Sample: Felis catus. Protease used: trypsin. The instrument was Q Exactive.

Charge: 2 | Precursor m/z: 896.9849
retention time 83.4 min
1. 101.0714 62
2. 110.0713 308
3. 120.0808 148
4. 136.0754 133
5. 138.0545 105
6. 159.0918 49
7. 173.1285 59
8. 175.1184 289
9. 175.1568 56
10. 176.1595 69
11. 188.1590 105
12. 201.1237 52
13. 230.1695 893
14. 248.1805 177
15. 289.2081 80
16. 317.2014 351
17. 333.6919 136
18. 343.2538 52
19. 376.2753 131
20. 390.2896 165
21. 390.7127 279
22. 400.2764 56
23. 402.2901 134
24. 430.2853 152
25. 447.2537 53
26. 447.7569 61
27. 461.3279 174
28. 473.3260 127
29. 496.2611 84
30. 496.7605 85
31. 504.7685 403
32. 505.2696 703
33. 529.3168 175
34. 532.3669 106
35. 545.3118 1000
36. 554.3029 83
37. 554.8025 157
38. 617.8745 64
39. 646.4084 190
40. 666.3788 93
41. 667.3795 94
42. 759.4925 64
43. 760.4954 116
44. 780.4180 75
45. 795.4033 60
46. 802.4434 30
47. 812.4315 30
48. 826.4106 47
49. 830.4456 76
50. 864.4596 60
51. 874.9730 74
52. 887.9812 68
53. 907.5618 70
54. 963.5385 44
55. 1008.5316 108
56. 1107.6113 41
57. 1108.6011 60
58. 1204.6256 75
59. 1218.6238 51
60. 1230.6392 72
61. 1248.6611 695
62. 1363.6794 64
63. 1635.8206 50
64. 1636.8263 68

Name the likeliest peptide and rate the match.
(+229.16)-SIDPTSVMGTSLTVR (99%)

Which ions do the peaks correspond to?
175.1184  y1+
230.1695  cleaved tag
289.2081  a1+
317.2014  b1+
402.2901  a2+
430.2853  b2+
545.3118  b3+
812.4315  b6-H2O+
830.4456  b6+
864.4596  y8+
887.9812  p-H2O++
1218.6238  b10+
1230.6392  y12-H2O+
1248.6611  y12+
1363.6794  y13+

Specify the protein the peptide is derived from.
Alpha-2-macroglobulin (A2M, A0ABI7YCN6), residues 397 to 411.